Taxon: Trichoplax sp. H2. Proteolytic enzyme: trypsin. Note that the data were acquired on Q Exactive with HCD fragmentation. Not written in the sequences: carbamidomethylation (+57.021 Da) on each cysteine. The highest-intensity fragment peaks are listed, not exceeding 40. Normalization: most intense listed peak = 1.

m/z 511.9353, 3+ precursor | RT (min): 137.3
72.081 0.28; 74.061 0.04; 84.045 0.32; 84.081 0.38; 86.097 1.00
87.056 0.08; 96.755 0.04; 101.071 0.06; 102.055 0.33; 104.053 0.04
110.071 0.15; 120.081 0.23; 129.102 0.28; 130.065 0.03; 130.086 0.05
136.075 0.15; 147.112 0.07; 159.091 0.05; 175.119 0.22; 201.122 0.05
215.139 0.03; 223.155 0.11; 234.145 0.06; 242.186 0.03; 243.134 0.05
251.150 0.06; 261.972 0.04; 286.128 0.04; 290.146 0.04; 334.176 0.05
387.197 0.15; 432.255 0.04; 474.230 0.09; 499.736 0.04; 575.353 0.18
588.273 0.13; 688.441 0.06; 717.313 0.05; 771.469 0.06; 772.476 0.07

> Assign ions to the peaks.
175.119  y1 +R
290.146  y2 +D
387.197  y3 +P
474.230  y4 +S
588.273  y5 +N
717.313  y6 +E
242.186  b2 +KL
575.353  b5 +LGY
688.441  b6 +L
286.128  y5-NH3²⁺
215.139  internal-LE-CO
243.134  internal-LE
334.176  internal-LGY
84.045  immonium E-H2O
84.081  immonium K-NH3
86.097  immonium L/I
87.056  immonium N
102.055  immonium E
136.075  immonium Y

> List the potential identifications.
KLLGYLEENSPDR
Conf.: 0.99
Alternative assignments: nothing close

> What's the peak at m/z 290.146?
The annotation at m/z 290.146 is y2, which stands for the last 2 residues (DR), charge 1+.

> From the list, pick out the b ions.
b2, b5 and b6.